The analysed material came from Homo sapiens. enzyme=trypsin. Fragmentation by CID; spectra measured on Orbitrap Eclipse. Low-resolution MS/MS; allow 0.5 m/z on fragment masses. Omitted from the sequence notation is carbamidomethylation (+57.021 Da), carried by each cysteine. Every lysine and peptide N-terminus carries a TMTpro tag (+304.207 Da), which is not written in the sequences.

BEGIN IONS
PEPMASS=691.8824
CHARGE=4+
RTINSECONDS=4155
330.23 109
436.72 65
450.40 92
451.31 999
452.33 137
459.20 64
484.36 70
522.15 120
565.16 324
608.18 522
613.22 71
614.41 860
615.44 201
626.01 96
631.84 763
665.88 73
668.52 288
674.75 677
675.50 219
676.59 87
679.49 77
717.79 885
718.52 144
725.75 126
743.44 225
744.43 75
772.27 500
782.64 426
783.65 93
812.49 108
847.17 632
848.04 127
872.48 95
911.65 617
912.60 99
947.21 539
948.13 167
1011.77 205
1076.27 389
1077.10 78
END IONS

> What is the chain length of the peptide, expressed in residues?
Residue count: 15.

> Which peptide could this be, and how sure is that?
ILENEKDLEEAEEYK - 99%

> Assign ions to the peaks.
y(1)	451.31
y(2)	614.41
y(3)	743.44
y(4)	872.48
y(4)^2	436.72
b(6)^2	668.52
b(7)^2	725.75
b(8)^2	782.64
b(9)^2	847.17
b(10)^2	911.65
b(11)^2	947.21
b(12)^2	1011.77
b(13)^2	1076.27
y(1) M+1	452.33
y(2) M+1	615.44
y(3) M+1	744.43